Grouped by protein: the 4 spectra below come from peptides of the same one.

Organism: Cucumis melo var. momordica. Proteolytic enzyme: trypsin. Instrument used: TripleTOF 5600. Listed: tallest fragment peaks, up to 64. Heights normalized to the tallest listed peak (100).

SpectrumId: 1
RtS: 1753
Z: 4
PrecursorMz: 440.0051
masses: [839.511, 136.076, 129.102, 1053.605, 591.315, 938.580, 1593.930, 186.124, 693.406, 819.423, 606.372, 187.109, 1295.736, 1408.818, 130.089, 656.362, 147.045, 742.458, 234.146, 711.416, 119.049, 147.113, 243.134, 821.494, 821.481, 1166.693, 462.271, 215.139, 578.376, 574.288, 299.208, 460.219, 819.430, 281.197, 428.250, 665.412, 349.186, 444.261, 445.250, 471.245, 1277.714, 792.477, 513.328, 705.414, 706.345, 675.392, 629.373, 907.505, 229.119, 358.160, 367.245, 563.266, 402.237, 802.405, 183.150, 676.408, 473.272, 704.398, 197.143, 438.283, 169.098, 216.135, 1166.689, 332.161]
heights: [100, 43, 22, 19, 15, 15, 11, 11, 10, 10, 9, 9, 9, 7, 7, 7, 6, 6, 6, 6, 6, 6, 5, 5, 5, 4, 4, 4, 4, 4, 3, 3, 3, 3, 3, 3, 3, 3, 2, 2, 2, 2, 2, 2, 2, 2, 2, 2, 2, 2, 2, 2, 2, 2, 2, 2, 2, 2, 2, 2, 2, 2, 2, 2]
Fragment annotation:
y1 +K 147.113
y2 +S 234.146
y4 +PA 402.237
y5 +A 473.272
y6 +R 629.373
y7 +I 742.458
y8 +P 839.511
y9 +V 938.580
y10 +D 1053.605
y11 +I 1166.689
y12 +E 1295.736
y13 +L 1408.818
y15 +GK 1593.930
b3 +YGK 349.186
b4 +L 462.271
b5 +E 591.315
b6 +I 704.398
b7 +D 819.423
y1-H2O 129.102
y2-H2O 216.135
y8-H2O 821.494
y12-H2O 1277.714
b3-NH3 332.161
b4-H2O 444.261
b5-NH3 574.288
b7-NH3 802.405
a6 676.408
internal-AP 169.098
internal-GK 186.124
internal-LE-CO 215.139
internal-ID 229.119
internal-LE 243.134
internal-GKL 299.208
internal-EID 358.160
internal-PIR 367.245
internal-GKLE 428.250
internal-PIRA 438.283
internal-LEID 471.245
internal-PIRAPA 606.372
immonium Y 136.076
Top hit: YGKLEIDVPIRAPASK - 99%

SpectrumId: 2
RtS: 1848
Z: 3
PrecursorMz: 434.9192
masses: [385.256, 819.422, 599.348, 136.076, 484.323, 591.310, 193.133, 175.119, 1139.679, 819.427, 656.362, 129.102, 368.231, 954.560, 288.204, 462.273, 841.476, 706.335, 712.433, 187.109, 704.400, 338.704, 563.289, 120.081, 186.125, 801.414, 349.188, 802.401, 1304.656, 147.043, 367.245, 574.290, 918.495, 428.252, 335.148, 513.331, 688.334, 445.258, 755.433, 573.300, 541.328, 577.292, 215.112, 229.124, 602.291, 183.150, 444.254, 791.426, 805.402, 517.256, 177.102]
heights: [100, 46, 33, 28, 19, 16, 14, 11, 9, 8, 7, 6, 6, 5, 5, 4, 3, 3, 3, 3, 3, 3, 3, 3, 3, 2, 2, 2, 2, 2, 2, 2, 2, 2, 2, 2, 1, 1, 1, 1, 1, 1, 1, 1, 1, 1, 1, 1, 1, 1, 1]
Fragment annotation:
y1 +R 175.119
y2 +I 288.204
y3 +P 385.256
y3 2+ 193.133
y4 +V 484.323
y5 +D 599.348
y6 +I 712.433
y7 +E 841.476
y8 +L 954.560
y10 +GK 1139.679
b3 +YGK 349.188
b4 +L 462.273
b5 +E 591.310
b6 +I 704.400
b7 +D 819.427
b8 +V 918.495
y3-H2O 367.245
y3-NH3 368.231
b4-H2O 444.254
b5-H2O 573.300
b5-NH3 574.290
b7-H2O 801.414
b7-NH3 802.401
a7 791.426
internal-GK 186.125
internal-GKLE 428.252
immonium Y 136.076
Top hit: YGKLEIDVPIR - 99%

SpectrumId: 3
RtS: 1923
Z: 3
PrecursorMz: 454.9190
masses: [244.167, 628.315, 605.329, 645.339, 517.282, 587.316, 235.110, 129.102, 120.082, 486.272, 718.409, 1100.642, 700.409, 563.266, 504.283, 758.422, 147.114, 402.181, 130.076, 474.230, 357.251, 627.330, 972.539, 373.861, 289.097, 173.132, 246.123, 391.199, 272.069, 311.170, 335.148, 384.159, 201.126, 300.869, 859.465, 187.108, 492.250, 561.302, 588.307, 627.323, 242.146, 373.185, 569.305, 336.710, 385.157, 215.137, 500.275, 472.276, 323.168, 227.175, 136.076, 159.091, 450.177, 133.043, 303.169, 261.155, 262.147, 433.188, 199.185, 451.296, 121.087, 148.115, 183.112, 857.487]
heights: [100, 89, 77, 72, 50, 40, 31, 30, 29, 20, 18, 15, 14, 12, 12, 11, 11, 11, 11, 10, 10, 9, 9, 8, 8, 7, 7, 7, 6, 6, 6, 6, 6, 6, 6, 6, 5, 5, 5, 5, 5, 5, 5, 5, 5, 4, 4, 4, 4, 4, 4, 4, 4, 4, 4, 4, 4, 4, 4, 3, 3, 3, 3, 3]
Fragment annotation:
y1 +K 147.114
y2 +P 244.167
y3 +I 357.251
y4 +C(+57.02) 517.282
y5 +Q 645.339
y5 2+ 323.168
y6 +I 758.422
y7 +T 859.465
y8 +L 972.539
y9 +K 1100.642
b3 +DFK 391.199
b4 +L 504.283
b5 +T 605.329
b5 2+ 303.169
b6 +I 718.409
y1-H2O 129.102
y5-NH3 628.315
b3-H2O 373.185
b4-H2O 486.272
b5-H2O 587.316
b5-NH3 588.307
b6-H2O 700.409
a2 235.110
internal-LT 215.137
internal-QC(+57.02) 289.097
internal-IQC(+57.02) 402.181
immonium F 120.082
immonium C(cam) 133.043
immonium F M+1 121.087
Top hit: DFKLTIQC(+57.02)IPK - 99%

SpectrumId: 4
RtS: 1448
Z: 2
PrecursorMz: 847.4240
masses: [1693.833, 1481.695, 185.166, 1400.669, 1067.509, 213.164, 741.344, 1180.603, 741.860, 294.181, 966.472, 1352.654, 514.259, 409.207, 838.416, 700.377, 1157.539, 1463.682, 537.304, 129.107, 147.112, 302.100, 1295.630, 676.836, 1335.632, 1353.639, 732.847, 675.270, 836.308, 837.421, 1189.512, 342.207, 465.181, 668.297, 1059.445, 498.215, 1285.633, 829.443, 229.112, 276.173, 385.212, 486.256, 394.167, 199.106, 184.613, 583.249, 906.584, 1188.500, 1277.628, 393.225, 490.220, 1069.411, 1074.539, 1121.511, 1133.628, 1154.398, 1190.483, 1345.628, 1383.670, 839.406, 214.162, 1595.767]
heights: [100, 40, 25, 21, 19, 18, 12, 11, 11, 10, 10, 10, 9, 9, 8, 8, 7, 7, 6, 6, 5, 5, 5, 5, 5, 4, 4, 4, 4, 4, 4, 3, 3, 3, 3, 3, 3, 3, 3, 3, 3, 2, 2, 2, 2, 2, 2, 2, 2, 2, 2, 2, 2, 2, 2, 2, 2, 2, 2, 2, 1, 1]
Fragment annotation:
y1 +K 147.112
y2 +F 294.181
y3 +D 409.207
y4 +K 537.304
y5 +Y 700.377
y6 +H 837.421
y7 +E 966.472
y8 +T 1067.509
y9 +L 1180.603
y10 +D 1295.630
y11 +G 1352.654
y11 2+ 676.836
y12 +E 1481.695
y12 2+ 741.344
b2 +VI 213.164
b3 +E 342.207
b5 +GD 514.259
b10 1157.539
b11 +K 1285.633
b12 +D 1400.669
y2-H2O 276.173
y10-H2O 1277.628
y11-NH3 1335.632
y12-H2O 1463.682
y12-NH3 2+ 732.847
b8-H2O 839.406
b12-NH3 1383.670
a2 185.166
a5 486.256
precursor-H2O 2+ 838.416
internal-EGD 302.100
Top hit: VIEGDLTEHYKDFK - 99%

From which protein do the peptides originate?
MLP-like protein 43 isoform X2 (E5676_scaffold577G00060, A0A5D3DIZ6).

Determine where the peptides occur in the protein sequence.
YGKLEIDVPIR (4-14), YGKLEIDVPIRAPASK (4-19), VIEGDLTEHYKDFK (87-100), DFKLTIQCIPK (98-108).

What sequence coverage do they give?
The coverage comes to 38 of 151 residues, or 25%.